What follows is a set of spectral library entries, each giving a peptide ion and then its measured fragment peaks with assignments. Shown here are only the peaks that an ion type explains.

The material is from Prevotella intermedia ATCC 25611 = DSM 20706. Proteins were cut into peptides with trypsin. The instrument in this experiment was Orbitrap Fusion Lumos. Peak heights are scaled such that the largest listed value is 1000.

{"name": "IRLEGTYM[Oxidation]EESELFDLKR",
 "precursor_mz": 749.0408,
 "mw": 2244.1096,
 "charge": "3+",
 "ms2": {"120.080": [663, "F immonium"],"136.075": [1000, "Y immonium"],"175.119": [767, "y1"],"303.214": [165, "y2"],"416.298": [316, "y3"],"490.747": [174, "b8 2+"],"531.325": [203, "y4"],"670.389": [409, "b6"],"678.395": [612, "y5"],"791.479": [402, "y6"],"805.457": [196, "a7"],"833.452": [853, "b7"],"920.519": [341, "y7"],"980.488": [287, "b8"],"1007.552": [899, "y8"],"1136.596": [206, "y9"],"1137.596": [216, "y9 iso1"],"1265.644": [341, "y10"]}}
Estimated confidence: confident

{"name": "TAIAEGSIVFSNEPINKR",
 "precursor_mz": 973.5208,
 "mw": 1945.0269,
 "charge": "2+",
 "ms2": {"120.081": [203, "F immonium"],"145.097": [134, "a2"],"173.092": [407, "b2"],"175.119": [286, "y1"],"185.165": [139, "int(IV-CO)"],"213.160": [107, "int(IV)"],"258.109": [125, "int(AEG)"],"268.166": [102, "b3-H2O"],"286.176": [351, "b3"],"357.214": [188, "b4"],"453.283": [118, "int(PINK)"],"525.269": [126, "b6-H2O"],"612.299": [180, "b7-H2O"],"627.394": [520, "y5"],"630.312": [116, "b7"],"870.480": [237, "y7"],"957.511": [539, "y8"],"1104.581": [997, "y9"],"1203.651": [1000, "y10"],"1316.729": [371, "y11"],"1403.768": [276, "y12"],"1460.788": [573, "y13"],"1589.829": [347, "y14"],"1660.868": [290, "y15"]}}
Estimated confidence: confident

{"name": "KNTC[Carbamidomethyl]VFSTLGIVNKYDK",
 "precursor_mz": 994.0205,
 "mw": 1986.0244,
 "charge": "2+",
 "ms2": {"129.102": [1000, "y1-H2O"],"147.113": [292, "y1"],"226.119": [459, "b2-NH3"],"243.145": [608, "b2"],"260.107": [106, "int(C[Carbamidomethyl]V)"],"262.086": [152, "int(TC[Carbamidomethyl])"],"262.140": [246, "y2"],"342.214": [185, "int(VNK)"],"344.193": [137, "b3"],"361.154": [147, "int(TC[Carbamidomethyl]V)"],"376.129": [196, "int(NTC[Carbamidomethyl])"],"406.209": [148, "int(NKY)"],"425.204": [641, "y3"],"521.237": [123, "int(NKYD)"],"553.299": [381, "y4"],"575.298": [305, "a5"],"603.292": [255, "b5"],"650.318": [108, "y5-NH3"],"667.342": [520, "y5"],"750.362": [190, "b6"],"766.411": [585, "y6"],"912.459": [113, "b16-NH3 2+"],"919.490": [127, "y8-NH3"],"920.969": [212, "b16 2+"],"929.975": [139, "y16 2+"],"936.516": [612, "y8"],"938.440": [115, "b8"],"985.017": [175, "parent-H2O 2+"],"985.511": [371, "parent-NH3 2+"],"1049.601": [312, "y9"],"1051.527": [201, "b9"],"1108.548": [282, "b10"],"1150.648": [385, "y10"],"1221.631": [360, "b11"],"1237.681": [520, "y11"],"1320.703": [170, "b12"],"1367.725": [139, "y12-NH3"],"1384.749": [772, "y12"],"1483.813": [231, "y13"],"1643.850": [145, "y14"],"1744.896": [155, "y15"]}}
Estimated confidence: confident

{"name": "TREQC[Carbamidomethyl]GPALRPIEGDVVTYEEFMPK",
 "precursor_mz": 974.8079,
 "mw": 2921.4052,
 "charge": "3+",
 "ms2": {"120.080": [282, "F immonium"],"129.102": [302, "y1-H2O"],"130.086": [67, "y1-NH3"],"136.075": [275, "Y immonium"],"147.113": [189, "y1"],"171.149": [44, "int(VV-CO)"],"199.143": [44, "int(VV)"],"226.118": [41, "int(GPA)"],"226.155": [203, "y2-H2O"],"241.130": [43, "b2-NH3"],"244.165": [1000, "y2"],"259.093": [52, "int(EE)"],"265.118": [56, "int(TY)"],"293.113": [64, "int(YE)"],"375.206": [135, "y3"],"585.296": [40, "b10 2+"],"754.887": [112, "b13 2+"],"840.909": [544, "b15 2+"],"890.445": [208, "b16 2+"],"939.978": [314, "b17 2+"],"969.134": [47, "parent-NH3 3+"],"981.495": [162, "b18-H2O 2+"],"981.995": [229, "b18-NH3 2+"],"990.501": [187, "b18 2+"],"1072.037": [80, "b19 2+"],"1136.555": [232, "b20 2+"],"1152.552": [55, "b10-NH3"],"1192.560": [59, "b21-NH3 2+"],"1201.074": [539, "b21 2+"],"1274.607": [239, "b22 2+"],"1340.128": [342, "b23 2+"]}}
Estimated confidence: confident